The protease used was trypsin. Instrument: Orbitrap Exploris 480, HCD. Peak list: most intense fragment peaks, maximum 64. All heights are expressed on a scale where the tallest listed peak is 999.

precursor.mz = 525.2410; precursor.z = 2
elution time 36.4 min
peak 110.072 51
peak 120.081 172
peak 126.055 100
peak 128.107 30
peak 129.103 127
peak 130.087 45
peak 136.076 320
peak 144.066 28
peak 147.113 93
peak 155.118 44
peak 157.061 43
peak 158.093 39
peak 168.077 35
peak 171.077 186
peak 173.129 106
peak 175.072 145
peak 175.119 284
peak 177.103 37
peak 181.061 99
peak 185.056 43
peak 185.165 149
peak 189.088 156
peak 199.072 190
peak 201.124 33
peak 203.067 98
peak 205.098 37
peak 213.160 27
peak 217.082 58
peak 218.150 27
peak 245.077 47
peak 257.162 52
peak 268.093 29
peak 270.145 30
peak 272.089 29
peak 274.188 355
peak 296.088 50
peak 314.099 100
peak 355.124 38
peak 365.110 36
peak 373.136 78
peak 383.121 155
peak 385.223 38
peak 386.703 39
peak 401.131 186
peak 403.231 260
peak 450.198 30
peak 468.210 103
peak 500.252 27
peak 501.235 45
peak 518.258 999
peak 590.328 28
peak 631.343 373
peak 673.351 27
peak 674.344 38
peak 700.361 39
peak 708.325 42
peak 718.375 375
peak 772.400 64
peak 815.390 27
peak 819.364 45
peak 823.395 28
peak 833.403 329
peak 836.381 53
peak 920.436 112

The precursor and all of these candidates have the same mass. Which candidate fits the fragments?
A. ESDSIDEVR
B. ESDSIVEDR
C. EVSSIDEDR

Candidate A. b and y ions with a match: 9 for A, 7 for B and 2 for C.

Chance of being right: 99%
Assigned peaks: 175.119 -> y1; 274.188 -> y2; 403.231 -> y3; 518.258 -> y4; 631.343 -> y5; 718.375 -> y6; 833.403 -> y7; 920.436 -> y8; 217.082 -> b2; 158.093 -> y1-NH3; 257.162 -> y2-NH3; 385.223 -> y3-H2O; 500.252 -> y4-H2O; 501.235 -> y4-NH3; 700.361 -> y6-H2O; 815.390 -> y7-H2O; 199.072 -> b2-H2O; 314.099 -> b3-H2O; 401.131 -> b4-H2O; 189.088 -> a2; 173.129 -> internal SI-CO; 175.072 -> internal SD-CO; 185.056 -> internal SD-H2O; 201.124 -> internal SI; 203.067 -> internal SD; 245.077 -> internal DE